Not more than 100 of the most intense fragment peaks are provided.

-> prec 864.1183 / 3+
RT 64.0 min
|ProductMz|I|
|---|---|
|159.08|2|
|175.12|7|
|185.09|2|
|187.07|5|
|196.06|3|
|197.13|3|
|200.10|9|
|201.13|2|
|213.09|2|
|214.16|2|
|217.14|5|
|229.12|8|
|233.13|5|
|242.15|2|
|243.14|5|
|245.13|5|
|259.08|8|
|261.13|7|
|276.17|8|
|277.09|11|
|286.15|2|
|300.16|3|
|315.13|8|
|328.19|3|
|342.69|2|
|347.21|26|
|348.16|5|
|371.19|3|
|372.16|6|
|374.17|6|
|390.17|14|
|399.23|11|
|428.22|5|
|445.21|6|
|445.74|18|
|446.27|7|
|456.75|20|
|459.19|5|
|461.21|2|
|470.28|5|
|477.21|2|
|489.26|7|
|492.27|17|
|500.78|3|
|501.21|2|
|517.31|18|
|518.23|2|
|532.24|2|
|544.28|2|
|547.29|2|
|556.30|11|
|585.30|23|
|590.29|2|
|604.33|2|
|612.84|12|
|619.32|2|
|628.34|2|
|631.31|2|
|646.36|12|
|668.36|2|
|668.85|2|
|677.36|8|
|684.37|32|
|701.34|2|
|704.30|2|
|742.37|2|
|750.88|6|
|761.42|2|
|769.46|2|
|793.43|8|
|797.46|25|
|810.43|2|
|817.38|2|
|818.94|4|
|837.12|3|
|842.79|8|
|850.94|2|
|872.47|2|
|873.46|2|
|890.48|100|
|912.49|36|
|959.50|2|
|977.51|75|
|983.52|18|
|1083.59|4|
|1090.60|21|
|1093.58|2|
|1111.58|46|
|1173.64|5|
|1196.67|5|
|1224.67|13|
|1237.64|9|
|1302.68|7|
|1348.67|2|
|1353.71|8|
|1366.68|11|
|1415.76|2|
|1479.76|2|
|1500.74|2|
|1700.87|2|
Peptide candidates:
* RELADVLDAQIEM[Oxidation]LSPFEAVATR 99%
PTMs: oxidation on M13; Elemental formula: C112H184N30O38S; Error: +8.6 ppm; Backbone bonds with an ion: 21 of 22; From protein: HAUS augmin-like complex subunit 8 (HAUS8, Q9BT25); Location: 206-228; Species: Homo sapiens; Measured neutral mass: 2589.333 Da; Order not fixed by the main ion series: R1-E2
Fragment assignments: 175.12 -> y1 +R, 276.17 -> y2 +T, 347.21 -> y3 +A, 446.27 -> y4 +V, 517.31 -> y5 +A, 646.36 -> y6 +E, 793.43 -> y7 +F, 890.48 -> y8 +P, 445.74 -> y8²⁺, 977.51 -> y9 +S, 489.26 -> y9²⁺, 1090.60 -> y10 +L, 1237.64 -> y11 +M[Oxidation], 619.32 -> y11²⁺, 1366.68 -> y12 +E, 1479.76 -> y13 +I, 286.15 -> b2 +RE, 399.23 -> b3 +L, 470.28 -> b4 +A, 585.30 -> b5 +D, 684.37 -> b6 +V, 342.69 -> b6²⁺, 797.46 -> b7 +L, 912.49 -> b8 +D, 456.75 -> b8²⁺, 983.52 -> b9 +A, 492.27 -> b9²⁺, 1111.58 -> b10 +Q, 556.30 -> b10²⁺, 1224.67 -> b11 +I, 612.84 -> b11²⁺, 1353.71 -> b12 +E, 677.36 -> b12²⁺, 1500.74 -> b13 +M[Oxidation], 750.88 -> b13²⁺, 1700.87 -> b15 +LS, 850.94 -> b15²⁺, 872.47 -> y8-H2O, 873.46 -> y8-NH3, 959.50 -> y9-H2O, 1173.64 -> y11-CH4SO, 1302.68 -> y12-CH4SO, 1348.67 -> y12-H2O, 1415.76 -> y13-CH4SO, 1093.58 -> b10-H2O, 547.29 -> b10-H2O²⁺, 604.33 -> b11-NH3²⁺, 668.36 -> b12-H2O²⁺, 668.85 -> b12-NH3²⁺, 742.37 -> b13-NH3²⁺, 769.46 -> a7, 1083.59 -> a10, 1196.67 -> a11, 842.79 -> parent-CH4SO³⁺, 159.08 -> int AD-CO, 185.09 -> int SP, 187.07 -> int AD, 200.10 -> int AQ, 201.13 -> int LS, 214.16 -> int QI-CO, 217.14 -> int PF-CO, 229.12 -> int LD, 233.13 -> int M[Oxidation]L-CO, 242.15 -> int QI, 243.14 -> int EL, 245.13 -> int PF, 259.08 -> int EM[Oxidation]-H2O, 261.13 -> int M[Oxidation]L, 277.09 -> int EM[Oxidation], 300.16 -> int LAD, 315.13 -> int DAQ, 328.19 -> int DVL, 348.16 -> int M[Oxidation]LS, 371.19 -> int QIE, 372.16 -> int IEM[Oxidation]-H2O, 374.17 -> int PFE, 390.17 -> int IEM[Oxidation], 428.22 -> int LDAQ, 445.21 -> int M[Oxidation]LSP, 461.21 -> int SPFE, 477.21 -> int EM[Oxidation]LS, 518.23 -> int QIEM[Oxidation], 544.28 -> int PFEAV

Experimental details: Organism(s): Homo sapiens. Proteins were digested with trypsin. Fragmented using HCD.